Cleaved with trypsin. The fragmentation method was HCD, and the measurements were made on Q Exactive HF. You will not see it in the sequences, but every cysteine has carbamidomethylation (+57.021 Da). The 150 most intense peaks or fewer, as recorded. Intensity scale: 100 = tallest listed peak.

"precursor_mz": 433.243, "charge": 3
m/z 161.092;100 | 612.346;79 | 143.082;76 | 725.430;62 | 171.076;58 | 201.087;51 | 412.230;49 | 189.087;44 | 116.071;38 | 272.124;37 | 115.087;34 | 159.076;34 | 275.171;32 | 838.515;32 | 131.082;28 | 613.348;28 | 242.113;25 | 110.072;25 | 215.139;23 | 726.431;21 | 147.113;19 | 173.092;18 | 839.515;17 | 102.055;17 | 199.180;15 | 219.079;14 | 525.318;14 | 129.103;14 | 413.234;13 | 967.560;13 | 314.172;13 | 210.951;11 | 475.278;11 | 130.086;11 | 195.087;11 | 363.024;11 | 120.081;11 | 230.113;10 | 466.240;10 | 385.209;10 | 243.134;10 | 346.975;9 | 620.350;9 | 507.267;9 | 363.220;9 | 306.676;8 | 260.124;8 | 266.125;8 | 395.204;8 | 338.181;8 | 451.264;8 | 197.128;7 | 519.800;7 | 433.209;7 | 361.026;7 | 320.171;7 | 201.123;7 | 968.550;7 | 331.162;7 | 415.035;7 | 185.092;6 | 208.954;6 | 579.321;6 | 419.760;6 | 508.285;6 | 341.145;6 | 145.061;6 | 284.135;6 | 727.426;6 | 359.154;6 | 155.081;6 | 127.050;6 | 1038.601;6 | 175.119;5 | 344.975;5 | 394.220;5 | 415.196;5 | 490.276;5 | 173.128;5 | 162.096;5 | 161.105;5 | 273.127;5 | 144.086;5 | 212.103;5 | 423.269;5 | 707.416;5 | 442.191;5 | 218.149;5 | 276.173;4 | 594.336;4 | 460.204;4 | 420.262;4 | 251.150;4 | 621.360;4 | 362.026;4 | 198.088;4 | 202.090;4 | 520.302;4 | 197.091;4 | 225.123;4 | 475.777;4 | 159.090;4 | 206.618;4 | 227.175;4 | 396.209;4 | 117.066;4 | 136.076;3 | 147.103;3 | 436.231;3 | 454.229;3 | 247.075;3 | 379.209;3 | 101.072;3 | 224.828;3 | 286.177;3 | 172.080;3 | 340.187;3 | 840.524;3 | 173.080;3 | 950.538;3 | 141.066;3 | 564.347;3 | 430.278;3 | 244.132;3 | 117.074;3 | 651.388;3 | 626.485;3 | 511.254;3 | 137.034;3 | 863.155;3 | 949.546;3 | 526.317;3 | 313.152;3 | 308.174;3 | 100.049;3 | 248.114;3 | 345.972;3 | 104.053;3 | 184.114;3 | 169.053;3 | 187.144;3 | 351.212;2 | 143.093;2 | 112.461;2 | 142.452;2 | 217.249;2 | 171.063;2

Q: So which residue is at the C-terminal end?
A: K, that is, lysine.

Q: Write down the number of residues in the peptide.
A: Residues: 13.

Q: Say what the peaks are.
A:
| m/z | ion |
|---|---|
| 102.055 | imm. E |
| 110.072 | imm. H |
| 115.087 | int. AA-CO |
| 129.103 | y1-H2O |
| 130.086 | y1-NH3 |
| 131.082 | int. SA-CO |
| 141.066 | int. SA-H2O |
| 143.082 | int. AA |
| 144.086 | int. AA M+1 |
| 147.113 | y1 |
| 159.076 | int. SA |
| 161.092 | a2 |
| 162.096 | a2 M+1 |
| 171.076 | b2-H2O |
| 172.080 | b2-H2O M+1 |
| 173.092 | int. AE-CO |
| 189.087 | b2 |
| 195.087 | int. HG |
| 199.180 | int. LL-CO |
| 201.087 | int. AE |
| 201.123 | y2-NH3 |
| 202.090 | int. AE M+1 |
| 206.618 | y4^2 |
| 212.103 | int. SAA-H2O |
| 215.139 | int. EL-CO |
| 218.149 | y2 |
| 225.123 | int. EL-H2O |
| 227.175 | int. LL |
| 230.113 | int. SAA |
| 242.113 | b3-H2O |
| 243.134 | int. EL |
| 251.150 | int. LH |
| 260.124 | b3 |
| 266.125 | int. HGA |
| 272.124 | int. AAE |
| 273.127 | int. AAE M+1 |
| 275.171 | y3 |
| 276.173 | y3 M+1 |
| 306.676 | y6^2 |
| 308.174 | int. LHG |
| 313.152 | b4-H2O |
| 314.172 | int. AEL |
| 320.171 | int. SLH-H2O |
| 331.162 | b4 |
| 338.181 | int. SLH |
| 359.154 | int. SAAE |
| 363.220 | y7^2 |
| 379.209 | int. LHGA |
| 385.209 | int. AAEL |
| 394.220 | y4-H2O |
| 395.204 | y4-NH3 |
| 396.209 | y4-NH3 M+1 |
| 412.230 | y4 |
| 413.234 | y4 M+1 |
| 419.760 | y8^2 |
| 420.262 | y8^2 M+1 |
| 442.191 | b5-H2O |
| 451.264 | int. LSLH |
| 460.204 | b5 |
| 475.278 | y9-H2O^2 |
| 475.777 | y9-H2O^2 M+1 |
| 508.285 | y5-NH3 |
| 519.800 | y10^2 |
| 520.302 | y10^2 M+1 |
| 525.318 | y5 |
| 526.317 | y5 M+1 |
| 594.336 | y6-H2O |
| 612.346 | y6 |
| 613.348 | y6 M+1 |
| 707.416 | y7-H2O |
| 725.430 | y7 |
| 726.431 | y7 M+1 |
| 838.515 | y8 |
| 839.515 | y8 M+1 |
| 840.524 | y8 M+2 |
| 949.546 | y9-H2O |
| 950.538 | y9-NH3 |
| 967.560 | y9 |
| 1038.601 | y10 |

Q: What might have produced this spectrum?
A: TSAAELLSLHGAK - high